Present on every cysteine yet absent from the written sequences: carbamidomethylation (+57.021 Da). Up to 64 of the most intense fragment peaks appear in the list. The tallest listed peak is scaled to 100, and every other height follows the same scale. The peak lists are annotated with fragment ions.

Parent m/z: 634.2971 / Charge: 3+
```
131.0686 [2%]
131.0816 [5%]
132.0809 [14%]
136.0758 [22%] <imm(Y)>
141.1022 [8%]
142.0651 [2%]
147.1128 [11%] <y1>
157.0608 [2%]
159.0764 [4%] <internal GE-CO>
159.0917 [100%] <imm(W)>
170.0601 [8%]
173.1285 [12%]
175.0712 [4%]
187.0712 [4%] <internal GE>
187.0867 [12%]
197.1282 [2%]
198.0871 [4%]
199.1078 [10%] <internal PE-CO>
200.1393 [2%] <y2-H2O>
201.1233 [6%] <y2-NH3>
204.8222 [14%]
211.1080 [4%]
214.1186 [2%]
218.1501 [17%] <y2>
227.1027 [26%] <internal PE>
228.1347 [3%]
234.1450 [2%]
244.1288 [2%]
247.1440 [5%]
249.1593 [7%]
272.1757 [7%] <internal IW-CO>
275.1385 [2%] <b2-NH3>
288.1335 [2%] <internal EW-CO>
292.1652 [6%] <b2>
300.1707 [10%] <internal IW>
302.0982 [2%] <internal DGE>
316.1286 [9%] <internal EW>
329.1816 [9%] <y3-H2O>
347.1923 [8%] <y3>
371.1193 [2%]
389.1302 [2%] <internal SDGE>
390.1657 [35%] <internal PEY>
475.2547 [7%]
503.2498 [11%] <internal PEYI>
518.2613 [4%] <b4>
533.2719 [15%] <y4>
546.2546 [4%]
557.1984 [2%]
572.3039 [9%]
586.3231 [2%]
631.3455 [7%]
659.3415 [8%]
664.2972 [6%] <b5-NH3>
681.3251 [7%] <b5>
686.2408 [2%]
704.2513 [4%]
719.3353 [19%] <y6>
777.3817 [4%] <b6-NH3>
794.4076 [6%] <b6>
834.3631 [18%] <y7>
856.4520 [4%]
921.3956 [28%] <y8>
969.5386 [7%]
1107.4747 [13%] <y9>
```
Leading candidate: YKPEYIWSDGEWEAK
Posterior probability: 99%
Runners-up: none close
PTMs: none
Theoretical neutral mass: 1899.8679 Da
Matched intensity: 72%
Precursor neutral mass: 1899.869 Da

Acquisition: Enzymatic digestion was performed using trypsin. Instrument used: Q Exactive.